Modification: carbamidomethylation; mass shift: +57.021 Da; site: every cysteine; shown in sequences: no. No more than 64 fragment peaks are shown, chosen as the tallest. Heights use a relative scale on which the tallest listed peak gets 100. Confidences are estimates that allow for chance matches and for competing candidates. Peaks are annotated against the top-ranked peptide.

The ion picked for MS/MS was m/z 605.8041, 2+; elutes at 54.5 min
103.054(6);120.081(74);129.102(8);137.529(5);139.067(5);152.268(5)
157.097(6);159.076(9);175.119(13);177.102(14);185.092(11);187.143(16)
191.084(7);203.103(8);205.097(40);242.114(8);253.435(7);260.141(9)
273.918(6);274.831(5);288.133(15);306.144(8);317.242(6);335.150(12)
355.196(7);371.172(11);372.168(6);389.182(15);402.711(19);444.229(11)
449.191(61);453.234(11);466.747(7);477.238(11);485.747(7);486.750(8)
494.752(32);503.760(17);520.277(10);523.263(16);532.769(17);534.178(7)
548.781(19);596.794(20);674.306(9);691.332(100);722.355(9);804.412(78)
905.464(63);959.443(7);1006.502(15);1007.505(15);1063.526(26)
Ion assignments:
175.119,y1+
335.150,y2+
449.191,y3+
691.332,y4+
804.412,y5+
402.711,y5++
905.464,y6+
453.234,y6++
1006.502,y7+
503.760,y7++
1063.526,y8+
205.097,b2+
306.144,b3+
520.277,b5+
674.306,y4-NH3+
444.229,y6-H2O++
494.752,y7-H2O++
523.263,y8-H2O++
288.133,b3-H2O+
389.182,b4-H2O+
177.102,a2+
596.794,prec-H2O++
159.076,internal GT
185.092,internal TT-H2O
203.103,internal TT
120.081,F immonium
1007.505,y7+ isotope
Call: FGTTLK[GG]NCR
Estimated probability: 99%
Modifications: a diglycine remnant of ubiquitin on K6; Chemical formula: C50H83N17O16S; Calculated mass: 1209.5924 Da; Precursor mass error: +1.0 ppm; Bond coverage: 8 of 8; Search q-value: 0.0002; Organism: Homo sapiens; Precursor neutral mass: 1209.594 Da; Order taken from the database: none

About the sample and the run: Sample from Homo sapiens. Sample conditions: strain: HCT116; material: cells; health: colon carcinoma; treatment: untreated; dose: 0 M; time: 0 min; extract: di-Gly peptide enrichment of TUBE-captured ubiquitylated proteins. The sample was digested using trypsin. Measured on Q Exactive.